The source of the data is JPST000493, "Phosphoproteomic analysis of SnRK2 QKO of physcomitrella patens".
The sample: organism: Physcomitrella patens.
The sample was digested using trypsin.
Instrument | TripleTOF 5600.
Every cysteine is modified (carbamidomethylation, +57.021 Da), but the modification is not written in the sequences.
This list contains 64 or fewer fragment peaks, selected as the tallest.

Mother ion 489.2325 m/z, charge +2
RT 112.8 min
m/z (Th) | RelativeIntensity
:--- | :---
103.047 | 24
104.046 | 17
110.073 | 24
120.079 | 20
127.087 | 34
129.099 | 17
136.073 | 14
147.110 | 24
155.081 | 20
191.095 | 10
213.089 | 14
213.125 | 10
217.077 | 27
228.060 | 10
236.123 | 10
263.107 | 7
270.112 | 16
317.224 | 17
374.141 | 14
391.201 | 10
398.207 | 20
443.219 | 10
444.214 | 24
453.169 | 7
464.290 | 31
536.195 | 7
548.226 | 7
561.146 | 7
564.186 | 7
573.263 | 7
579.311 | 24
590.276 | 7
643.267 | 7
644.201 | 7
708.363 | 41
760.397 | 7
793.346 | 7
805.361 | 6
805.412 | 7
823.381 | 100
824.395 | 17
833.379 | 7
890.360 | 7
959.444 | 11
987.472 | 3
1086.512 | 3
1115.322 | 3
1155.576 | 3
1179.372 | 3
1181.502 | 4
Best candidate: GPDEDFGIK - almost certain
Modifications: none; Calculated mass: 976.4502 Da; Precursor mass error: +0.3 ppm; Bonds covered: 5 of 8; Measured neutral mass: 976.450 Da; Termini: one end was not made by the enzyme; Residues whose order the peaks leave open: G1-P2, G7-K9
Annotation:
m/z 317.224: y3 +GIK
m/z 464.290: y4 +F
m/z 579.311: y5 +D
m/z 708.363: y6 +E
m/z 823.381: y7 +D
m/z 155.081: b2 +GP
m/z 270.112: b3 +D
m/z 805.361: y7-H2O
m/z 127.087: a2
m/z 213.089: int. PD
m/z 120.079: Imm-F